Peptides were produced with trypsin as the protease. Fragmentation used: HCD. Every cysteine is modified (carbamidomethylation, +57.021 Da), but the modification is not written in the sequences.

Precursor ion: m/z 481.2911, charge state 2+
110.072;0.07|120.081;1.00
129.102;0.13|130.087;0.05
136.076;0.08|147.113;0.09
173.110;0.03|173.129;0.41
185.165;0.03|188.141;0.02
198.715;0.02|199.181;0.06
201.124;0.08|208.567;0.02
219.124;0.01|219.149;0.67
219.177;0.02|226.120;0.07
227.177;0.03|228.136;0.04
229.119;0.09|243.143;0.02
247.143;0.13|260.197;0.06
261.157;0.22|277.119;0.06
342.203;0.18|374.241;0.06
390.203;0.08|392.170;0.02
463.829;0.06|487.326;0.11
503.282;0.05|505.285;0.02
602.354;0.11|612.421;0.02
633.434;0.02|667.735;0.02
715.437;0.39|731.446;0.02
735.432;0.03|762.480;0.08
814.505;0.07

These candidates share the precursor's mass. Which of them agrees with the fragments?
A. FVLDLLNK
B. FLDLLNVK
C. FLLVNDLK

FVLDLLNK, candidate A. b and y ions that find a matching peak: 8 for A, 4 for B and 5 for C.

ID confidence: 0.98
Assigned peaks:
immonium F: 120.081
y1-H2O: 129.102
y1-NH3: 130.087
y1: 147.113
LL-CO internal: 199.181
LD-CO internal: 201.124
a2: 219.149
LL internal: 227.177
LN internal: 228.136
LD internal: 229.119
b2: 247.143
y2: 261.157
LDL internal: 342.203
y3: 374.241
y4: 487.326
y5: 602.354
y6: 715.437
y7: 814.505